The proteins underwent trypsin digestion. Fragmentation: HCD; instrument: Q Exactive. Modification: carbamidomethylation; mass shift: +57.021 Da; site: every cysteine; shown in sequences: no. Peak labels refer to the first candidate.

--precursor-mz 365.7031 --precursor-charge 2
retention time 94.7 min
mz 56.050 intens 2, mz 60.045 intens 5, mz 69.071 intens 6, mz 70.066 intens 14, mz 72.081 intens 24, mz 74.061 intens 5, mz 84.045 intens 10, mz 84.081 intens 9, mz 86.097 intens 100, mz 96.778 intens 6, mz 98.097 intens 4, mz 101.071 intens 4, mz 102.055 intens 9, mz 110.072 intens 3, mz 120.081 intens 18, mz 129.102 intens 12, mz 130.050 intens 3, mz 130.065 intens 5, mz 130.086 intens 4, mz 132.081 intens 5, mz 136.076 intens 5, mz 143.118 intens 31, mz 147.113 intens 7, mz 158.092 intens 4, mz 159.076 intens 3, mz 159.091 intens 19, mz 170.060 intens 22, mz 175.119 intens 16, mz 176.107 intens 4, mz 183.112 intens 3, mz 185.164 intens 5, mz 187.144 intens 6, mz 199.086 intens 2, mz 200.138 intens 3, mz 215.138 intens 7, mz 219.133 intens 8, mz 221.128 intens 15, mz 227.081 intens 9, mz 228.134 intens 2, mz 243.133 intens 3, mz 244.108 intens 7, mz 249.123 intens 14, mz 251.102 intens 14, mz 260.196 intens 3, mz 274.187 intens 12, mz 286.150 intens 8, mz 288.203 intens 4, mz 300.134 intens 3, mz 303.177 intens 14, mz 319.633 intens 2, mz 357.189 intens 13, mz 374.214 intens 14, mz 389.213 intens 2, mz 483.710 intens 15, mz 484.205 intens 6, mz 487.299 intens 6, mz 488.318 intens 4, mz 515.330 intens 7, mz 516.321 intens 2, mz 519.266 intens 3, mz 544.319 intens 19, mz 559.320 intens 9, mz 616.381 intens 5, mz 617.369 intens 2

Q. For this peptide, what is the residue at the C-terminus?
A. Arginine [R].

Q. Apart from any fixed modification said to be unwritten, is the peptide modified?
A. No reportable modification.

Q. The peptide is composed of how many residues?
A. The peptide has 7 residues.

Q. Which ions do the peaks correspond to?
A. {"y(1)": 175.119, "y(3)": 303.177, "y(4)": 374.214, "y(5)": 487.299, "y(6)": 544.319, "b(2)": 244.108, "b(3)": 357.189, "y(1)-NH3": 158.092, "y(3)-NH3": 286.150, "imm(L/I)": 86.097, "imm(W)": 159.091}

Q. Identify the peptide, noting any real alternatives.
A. WGIAGAR
Confidence in the match: very high

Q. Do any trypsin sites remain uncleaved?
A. None were missed.